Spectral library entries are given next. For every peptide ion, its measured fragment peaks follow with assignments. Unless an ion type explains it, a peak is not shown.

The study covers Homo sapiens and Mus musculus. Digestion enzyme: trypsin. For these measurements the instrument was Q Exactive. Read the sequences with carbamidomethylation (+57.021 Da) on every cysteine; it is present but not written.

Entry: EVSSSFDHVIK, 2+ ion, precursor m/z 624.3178
86.097	30 (immonium L/I)
102.055	15 (a1)
110.071	13 (immonium H)
129.102	79 (y1-H2O)
130.086	19 (y1-NH3)
147.113	33 (y1)
201.123	100 (a2)
211.107	13 (b2-H2O)
229.118	20 (b2)
260.197	11 (y2)
298.140	14 (b3-H2O)
496.322	13 (y4)
510.262	14 (y9(2+))
611.348	10 (y5)
615.310	12 (precursor-H2O(2+))
615.817	15 (precursor-H2O(2+) 13C)
758.413	12 (y6)
845.451	21 (y7)
932.489	15 (y8)
1019.515	52 (y9)
Conf.: confident